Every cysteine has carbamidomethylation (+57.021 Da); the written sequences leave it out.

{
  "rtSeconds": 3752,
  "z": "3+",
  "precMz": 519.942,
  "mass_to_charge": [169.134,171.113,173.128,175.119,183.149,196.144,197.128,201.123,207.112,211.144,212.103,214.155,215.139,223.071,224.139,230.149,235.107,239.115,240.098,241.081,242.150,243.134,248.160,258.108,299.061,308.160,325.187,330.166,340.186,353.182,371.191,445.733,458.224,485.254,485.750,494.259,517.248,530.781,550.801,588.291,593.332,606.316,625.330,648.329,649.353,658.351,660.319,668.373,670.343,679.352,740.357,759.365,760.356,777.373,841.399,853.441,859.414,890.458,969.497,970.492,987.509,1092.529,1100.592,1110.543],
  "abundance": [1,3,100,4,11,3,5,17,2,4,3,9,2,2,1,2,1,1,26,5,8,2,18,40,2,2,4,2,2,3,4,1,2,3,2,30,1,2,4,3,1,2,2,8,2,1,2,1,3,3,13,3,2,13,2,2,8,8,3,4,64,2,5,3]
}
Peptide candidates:
1. SIEQIPIEERDTK (99%)
Mods: none
Elemental formula: C66H112N18O25
Calculated monoisotopic mass: 1556.8046 Da
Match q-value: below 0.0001
Precursor neutral mass: 1556.804 Da
Peak identities: a2 173.128; internal-IP-CO 183.149; b2 201.123; internal-IP 211.144; internal-QI-CO 214.155; internal-IE-CO 215.139; y2-H2O 230.149; internal-EQ-H2O 240.098; internal-QI 242.150; internal-IE 243.134; y2 248.160; internal-EQ 258.108; b3 330.166; internal-PIE 340.186; internal-IEQ-H2O 353.182; internal-IEQ 371.191; y7++ 445.733; b4 458.224; y8-H2O++ 485.254; y8-NH3++ 485.750; y8++ 494.259; y9++ 550.801; y10-NH3++ 606.316; internal-PIEER 625.330; y5 648.329; y11-H2O++ 670.343; y11++ 679.352; internal-PIEERD 740.357; y6-H2O 759.365; y6 777.373; y7 890.458; y8-H2O 969.497; y8-NH3 970.492; y8 987.509; y9 1100.592

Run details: The study's record names Alteromonas macleodii and Ruegeria pomeroyi DSS-3. Recorded for this sample: strain: DSS-3; material: cells; medium: acetate. Protease: trypsin. Instrument for these spectra: Orbitrap Fusion.